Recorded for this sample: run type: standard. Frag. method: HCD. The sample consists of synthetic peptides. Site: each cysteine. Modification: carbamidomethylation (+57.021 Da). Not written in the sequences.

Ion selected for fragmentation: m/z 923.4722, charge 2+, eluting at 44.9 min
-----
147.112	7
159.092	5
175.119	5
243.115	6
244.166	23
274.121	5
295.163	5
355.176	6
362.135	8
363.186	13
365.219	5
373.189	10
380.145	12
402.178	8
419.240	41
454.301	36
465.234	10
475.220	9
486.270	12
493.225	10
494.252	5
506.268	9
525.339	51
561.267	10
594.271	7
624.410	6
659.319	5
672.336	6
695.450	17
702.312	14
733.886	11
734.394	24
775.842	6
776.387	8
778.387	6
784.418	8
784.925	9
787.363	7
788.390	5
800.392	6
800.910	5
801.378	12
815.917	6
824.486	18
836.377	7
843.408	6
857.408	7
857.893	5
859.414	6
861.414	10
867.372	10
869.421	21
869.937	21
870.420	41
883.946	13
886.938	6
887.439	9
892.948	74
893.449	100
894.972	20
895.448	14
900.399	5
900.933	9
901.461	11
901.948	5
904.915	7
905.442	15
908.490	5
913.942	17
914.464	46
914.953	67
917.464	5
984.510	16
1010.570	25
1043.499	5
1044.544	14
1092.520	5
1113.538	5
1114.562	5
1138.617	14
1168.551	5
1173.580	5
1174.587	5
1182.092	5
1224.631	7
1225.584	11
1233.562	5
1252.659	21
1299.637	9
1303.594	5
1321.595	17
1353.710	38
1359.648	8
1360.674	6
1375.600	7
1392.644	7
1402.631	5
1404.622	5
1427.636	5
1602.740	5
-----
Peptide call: YDTITNQWEAVAPLPK
Probability: 99%
Runners-up: none found
Modifications: none
Theoretical neutral mass: 1844.9309 Da
Mass error: -0.6 ppm
Share of listed intensity explained: 37%
Bonds covered: 13 of 15
Residues whose order the peaks leave open: Y1-D2, P13-L14
What each peak is: 914.953 = parent-NH3++; 525.339 = y5+; 914.464 = parent-H2O++; 1353.710 = y12+; 454.301 = y4+; 1010.570 = y9+; 244.166 = y2+; 1252.659 = y11+; 824.486 = y8+; 695.450 = y7+; 1321.595 = b11+; 1138.617 = y10+; 380.145 = b3+; 493.225 = b4+; 465.234 = a4+; 784.925 = y14++ 13C; 475.220 = b4-H2O+; 784.418 = y14++; 362.135 = b3-H2O+; 147.112 = y1+; 1392.644 = b12+; 1375.600 = b12-NH3+; 836.377 = b7+; 594.271 = b5+; 624.410 = y6+; 159.092 = immonium W; 1303.594 = b11-H2O+